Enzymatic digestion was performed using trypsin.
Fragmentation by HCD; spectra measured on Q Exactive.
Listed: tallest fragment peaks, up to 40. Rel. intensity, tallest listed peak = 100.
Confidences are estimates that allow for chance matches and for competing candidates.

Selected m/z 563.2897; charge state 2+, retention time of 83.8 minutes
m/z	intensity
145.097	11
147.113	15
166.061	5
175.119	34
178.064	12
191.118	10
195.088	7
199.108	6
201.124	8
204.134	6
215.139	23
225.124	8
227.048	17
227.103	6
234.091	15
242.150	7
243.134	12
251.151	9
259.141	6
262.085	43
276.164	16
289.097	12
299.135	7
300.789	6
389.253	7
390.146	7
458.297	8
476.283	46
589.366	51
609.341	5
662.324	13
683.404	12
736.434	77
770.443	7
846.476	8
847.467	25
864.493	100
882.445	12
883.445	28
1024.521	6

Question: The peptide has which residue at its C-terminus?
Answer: R (arginine).

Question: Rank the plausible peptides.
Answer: TC[Carbamidomethyl]QFLSITR 0.99

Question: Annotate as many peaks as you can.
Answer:
175.119  y1
201.124  internal-LS
215.139  internal-IT
234.091  a2
259.141  y2-NH3
262.085  b2
276.164  y2
289.097  internal-C[Carbamidomethyl]Q
389.253  y3
390.146  b3
476.283  y4
589.366  y5
736.434  y6
846.476  y7-H2O
847.467  y7-NH3
864.493  y7
1024.521  y8

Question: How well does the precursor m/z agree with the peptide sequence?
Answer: The m/z should be 563.2897 in theory, so the error is 0.0 ppm.

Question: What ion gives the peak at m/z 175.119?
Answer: The peak at m/z 175.119 is assigned to y1, which represents the last residue (R), charge 1+.

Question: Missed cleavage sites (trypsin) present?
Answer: There are none.

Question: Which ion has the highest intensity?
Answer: The ion observed at m/z 864.493 is y7. It represents the last 7 residues (QFLSITR), charge 1+.